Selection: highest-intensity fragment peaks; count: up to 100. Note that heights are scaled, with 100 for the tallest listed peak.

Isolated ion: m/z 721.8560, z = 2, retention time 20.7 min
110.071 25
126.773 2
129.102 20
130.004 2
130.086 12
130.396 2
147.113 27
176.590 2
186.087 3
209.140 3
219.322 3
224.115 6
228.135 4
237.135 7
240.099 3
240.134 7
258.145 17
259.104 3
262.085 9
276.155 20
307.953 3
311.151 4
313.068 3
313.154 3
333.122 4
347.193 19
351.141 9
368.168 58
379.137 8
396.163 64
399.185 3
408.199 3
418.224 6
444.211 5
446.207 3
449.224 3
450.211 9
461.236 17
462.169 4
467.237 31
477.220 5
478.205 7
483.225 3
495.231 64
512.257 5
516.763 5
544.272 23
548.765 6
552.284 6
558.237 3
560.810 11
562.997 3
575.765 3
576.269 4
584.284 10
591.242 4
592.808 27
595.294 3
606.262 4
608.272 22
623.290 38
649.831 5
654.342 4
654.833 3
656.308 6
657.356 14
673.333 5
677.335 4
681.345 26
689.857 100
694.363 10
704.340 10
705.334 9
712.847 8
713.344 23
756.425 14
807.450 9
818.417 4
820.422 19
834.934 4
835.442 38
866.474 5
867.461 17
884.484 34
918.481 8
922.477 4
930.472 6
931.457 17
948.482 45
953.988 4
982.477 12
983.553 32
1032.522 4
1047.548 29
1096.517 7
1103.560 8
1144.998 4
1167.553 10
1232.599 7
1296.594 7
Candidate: SGNHVQVIM(+15.99)NAEK
ID confidence: high, 99%
Mods: oxidation on M9; Backbone bonds with an ion: 10 of 12; Residues whose order the peaks leave open: S1-G2, V7-I8
Fragment matches:
689.857 → parent-CH4SO²⁺
495.231 → b5
396.163 → b4
368.168 → a4
948.482 → y8
623.290 → b6
835.442 → b8
884.484 → y8-CH4SO
983.553 → y9-CH4SO
467.237 → a5
1047.548 → y9
592.808 → y10²⁺
147.113 → y1
110.071 → immonium H
544.272 → y5-CH4SO
713.344 → parent-NH3²⁺
608.272 → y5
129.102 → y1-H2O
276.155 → y2
820.422 → y7
347.193 → y3
258.145 → y2-H2O
931.457 → y8-NH3
461.236 → y4
657.356 → y6-CH4SO
756.425 → y7-CH4SO
130.086 → y1-NH3
982.477 → b9
560.810 → y10-CH4SO²⁺
584.284 → b11²⁺
1167.553 → b11
704.340 → b7-H2O
807.450 → a8
262.085 → M(+15.99)N internal
705.334 → b7-NH3
918.481 → b9-CH4SO
379.137 → b4-NH3
1103.560 → b11-CH4SO
712.847 → parent-H2O²⁺
1232.599 → b12-CH4SO
1096.517 → b10
478.205 → b5-NH3
1296.594 → b12
237.135 → HV internal
930.472 → y8-H2O
418.224 → b8²⁺
548.765 → b10²⁺
444.211 → y4-NH3
649.831 → y11²⁺
477.220 → b5-H2O
818.417 → b8-NH3
333.122 → M(+15.99)NA internal
606.262 → b6-NH3
591.242 → y5-NH3
228.135 → VQ internal
1032.522 → b10-CH4SO
576.269 → b11-NH3²⁺ M+1
595.294 → a6
575.765 → b11-NH3²⁺
446.207 → IM(+15.99)NA internal
209.140 → HV-CO internal
483.225 → b9-NH3²⁺
259.104 → b3
408.199 → GNHV internal
186.087 → NA internal

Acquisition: The analysed material came from Prevotella intermedia ATCC 25611 = DSM 20706. Conditions of this sample: strain: ATCC 25611. Proteolysis: trypsin. Mass spectrometer: Orbitrap Fusion Lumos.